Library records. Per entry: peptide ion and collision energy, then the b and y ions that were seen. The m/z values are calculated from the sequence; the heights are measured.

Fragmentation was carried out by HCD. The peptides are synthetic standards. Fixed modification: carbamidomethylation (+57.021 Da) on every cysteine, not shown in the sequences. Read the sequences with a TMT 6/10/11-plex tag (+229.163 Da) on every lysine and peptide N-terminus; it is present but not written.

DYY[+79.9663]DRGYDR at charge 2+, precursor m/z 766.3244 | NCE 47
(175.119 999) [y1] (290.146 80) [y2] (333.670 30) [y5^2+] (345.197 689) [b1] (453.209 50) [y3] (508.260 260) [b2]
(510.231 290) [y4] (511.713 30) [b5^2+] (679.269 20) [b8^2+] (751.290 70) [b3] (866.317 130) [b4] (1242.503 20) [b7]

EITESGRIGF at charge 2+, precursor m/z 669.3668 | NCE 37
(166.086 250) [y1] (223.108 250) [y2] (336.192 76) [y3] (359.213 956) [b1] (472.297 478) [b2] (492.293 54) [y4]
(501.775 760) [b7^2+] (549.314 119) [y5] (558.317 43) [b8^2+] (573.345 467) [b3] (586.827 185) [b9^2+] (636.346 706) [y6]
(702.387 934) [b4] (765.389 228) [y7] (789.419 402) [b5] (846.441 315) [b6] (866.437 695) [y8] (979.521 999) [y9]

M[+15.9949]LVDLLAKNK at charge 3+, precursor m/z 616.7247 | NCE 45
(376.276 786) [y1] (377.206 280) [b1] (424.292 173) [y3^2+] (459.810 320) [y4^2+] (490.319 999) [y2] (516.352 240) [y5^2+]
(572.895 759) [y6^2+] (589.358 53) [b3] (630.408 240) [y7^2+] (679.942 240) [y8^2+] (704.385 173) [b4] (736.484 173) [y9^2+]
(817.469 53) [b5] (847.577 333) [y3] (918.614 493) [y4] (1031.698 266) [y5] (1144.782 107) [y6] (1259.809 186) [y7]
(1358.877 40) [y8] (1472.891 213) [b9]

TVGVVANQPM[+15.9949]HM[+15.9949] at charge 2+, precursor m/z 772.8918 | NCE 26
(166.053 70) [y1] (303.112 729) [y2] (331.218 200) [b1] (430.286 240) [b2] (450.148 50) [y3] (487.308 90) [b3]
(547.200 919) [y4] (586.376 300) [b4] (675.259 40) [y5] (685.445 410) [b5] (690.369 889) [b11^2+] (756.482 370) [b6]
(789.302 100) [y6] (860.339 110) [y7] (870.525 330) [b7] (959.407 50) [y8] (998.583 999) [b8] (1115.497 50) [y10]
(1214.566 30) [y11] (1242.671 150) [b10]

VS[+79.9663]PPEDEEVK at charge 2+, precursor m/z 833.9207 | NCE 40
(329.239 729) [b1] (376.276 999) [y1] (475.344 509) [y2] (496.237 70) [b2] (537.779 40) [y7^2+] (586.306 110) [y8^2+]
(604.387 240) [y3] (733.429 450) [y4] (848.456 160) [y5] (977.499 80) [y6] (1074.552 360) [y7] (1171.604 500) [y8]

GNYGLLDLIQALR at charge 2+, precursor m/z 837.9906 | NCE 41
(175.119 480) [y1] (287.192 160) [b1] (288.203 70) [y2] (359.240 90) [y3] (401.235 270) [b2] (487.299 70) [y4]
(564.298 130) [b3] (600.383 70) [y5] (621.319 420) [b4] (713.467 799) [y6] (734.403 450) [b5] (828.494 90) [y7]
(847.488 120) [b6] (941.578 80) [y8] (962.514 999) [b7] (1054.662 40) [y9] (1075.599 280) [b8] (1111.683 140) [y10]
(1188.683 90) [b9] (1274.747 70) [y11] (1316.741 40) [b10] (1387.778 10) [b11] (1388.790 50) [y12]

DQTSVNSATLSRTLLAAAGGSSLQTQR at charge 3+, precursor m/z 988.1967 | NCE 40
(175.119 999) [y1] (303.178 161) [y2] (345.197 928) [b1] (404.225 125) [y3] (473.256 357) [b2] (532.284 125) [y4]
(574.303 268) [b3] (645.368 89) [y5] (661.335 500) [b4] (732.400 178) [y6] (745.394 196) [b12^2+] (760.404 446) [b5]
(795.918 107) [b13^2+] (815.455 71) [y16^2+] (852.460 143) [b14^2+] (858.971 54) [y17^2+] (874.447 303) [b6] (876.453 89) [y8]
(909.002 214) [b15^2+] (915.513 125) [y18^2+] (933.475 392) [y9] (944.521 357) [b16^2+] (961.479 196) [b7] (966.037 125) [y19^2+]
(980.039 268) [b17^2+] (1001.556 143) [y20^2+] (1004.512 446) [y10] (1015.558 357) [b18^2+] (1032.516 303) [b8] (1044.068 89) [b19^2+]
(1045.072 125) [y21^2+] (1072.579 125) [b20^2+] (1075.549 518) [y11] (1102.093 285) [y22^2+] (1116.095 161) [b21^2+] (1133.564 321) [b9]
(1146.586 678) [y12] (1151.627 125) [y23^2+] (1159.611 214) [b22^2+] (1195.143 196) [y24^2+] (1216.153 89) [b23^2+] (1245.667 214) [y25^2+]
(1246.648 143) [b10] (1259.670 553) [y13] (1280.182 89) [b24^2+] (1309.696 339) [y26^2+] (1333.680 125) [b11] (1372.754 268) [y14]
(1394.736 125) [b26^2+] (1473.802 285) [y15]

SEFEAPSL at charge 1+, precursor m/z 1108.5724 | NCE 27
(316.187 40) [y3] (317.202 30) [b1] (446.245 120) [b2] (593.313 120) [b3] (722.356 569) [b4] (792.377 10) [y7]
(793.393 999) [b5] (890.446 40) [b6] (977.478 70) [b7]

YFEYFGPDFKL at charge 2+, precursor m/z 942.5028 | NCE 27
(393.234 420) [b1] (489.360 160) [y2] (540.302 250) [b2] (636.428 999) [y3] (669.345 549) [b3] (832.408 420) [b4]
(848.508 250) [y5] (876.956 889) [b10^2+] (905.529 729) [y6] (979.476 569) [b5] (1036.498 270) [b6] (1052.598 390) [y7]
(1215.661 330) [y8] (1248.578 619) [b8] (1344.704 140) [y9] (1491.772 180) [y10]

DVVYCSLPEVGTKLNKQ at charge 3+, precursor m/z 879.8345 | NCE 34
(345.197 509) [b1] (444.266 639) [b2] (504.334 120) [y2] (543.334 599) [b3] (595.387 200) [y6^2+] (623.898 280) [y7^2+]
(673.432 430) [y8^2+] (706.397 360) [b4] (786.480 999) [y10^2+] (866.428 220) [b5] (886.538 210) [y12^2+] (953.460 410) [b6]
(966.553 170) [y13^2+] (1048.085 300) [y14^2+] (1066.544 360) [b7] (1067.585 230) [b15^2+] (1097.619 200) [y15^2+] (1246.788 180) [y7]
(1571.952 220) [y10]

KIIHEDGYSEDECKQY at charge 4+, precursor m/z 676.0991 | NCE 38
(182.081 290) [y1] (294.218 40) [b1^2+] (310.140 80) [y2] (317.557 40) [b4^3+] (350.760 140) [b2^2+] (360.571 40) [b5^3+]
(398.913 380) [b6^3+] (407.302 390) [b3^2+] (417.920 440) [b7^3+] (472.275 70) [b8^3+] (475.831 629) [b4^2+] (501.285 140) [b9^3+]
(540.352 350) [b5^2+] (544.300 50) [b10^3+] (582.642 150) [b11^3+] (587.428 130) [b1] (597.866 939) [b6^2+] (626.377 999) [b7^2+]
(667.398 330) [y3] (700.512 120) [b2] (707.908 410) [b8^2+] (751.424 210) [b9^2+] (798.086 70) [b14^3+] (813.596 170) [b3]
(815.946 130) [b10^2+] (827.428 200) [y4] (873.459 320) [b11^2+] (937.980 50) [b12^2+] (950.655 40) [b4] (956.471 50) [y5]
(1071.498 50) [y6] (1196.625 40) [b14^2+]